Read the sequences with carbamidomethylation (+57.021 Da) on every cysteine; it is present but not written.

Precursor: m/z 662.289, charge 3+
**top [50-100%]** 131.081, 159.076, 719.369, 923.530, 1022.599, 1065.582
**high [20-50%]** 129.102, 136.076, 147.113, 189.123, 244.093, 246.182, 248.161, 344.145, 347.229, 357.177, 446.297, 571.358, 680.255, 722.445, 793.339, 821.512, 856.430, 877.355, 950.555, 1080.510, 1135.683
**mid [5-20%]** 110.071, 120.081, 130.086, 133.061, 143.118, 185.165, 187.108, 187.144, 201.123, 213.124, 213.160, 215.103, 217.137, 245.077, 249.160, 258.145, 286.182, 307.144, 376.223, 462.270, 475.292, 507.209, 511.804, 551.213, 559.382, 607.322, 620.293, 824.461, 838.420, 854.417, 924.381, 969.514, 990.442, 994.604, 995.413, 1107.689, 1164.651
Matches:
#1 FPTDSEAELAMIEDECK [0.99]
PTMs: only the fixed ones
Monoisotopic mass: 1983.8442 Da
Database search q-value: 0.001
Organism: Dehalobacter restrictus
Order taken from the database: F1-E8, D14-E15
Fragment matches:
  147.113 y1
  307.144 y2
  551.213 y4
  680.255 y5
  793.339 y6
  924.381 y7
  995.413 y8
  877.355 b8
  990.442 b9
  129.102 y1-18
  130.086 y1-17
  120.081 imm(F)
Likely co-fragmented peptide: SAVDEVYLVVTK, 2+, precursor 661.86. Ions: b2 159.076, y2 248.161, b3 258.145, y3 347.229, y4 446.297, y5 559.382, y6 722.445, y7 821.512, y8 950.555, y9 1065.582, y10 1164.651

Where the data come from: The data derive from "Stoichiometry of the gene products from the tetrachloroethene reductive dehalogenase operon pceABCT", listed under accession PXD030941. Species of origin: Dehalobacter restrictus. Digest: trypsin. Fragmentation by HCD; spectra measured on Orbitrap Exploris 480.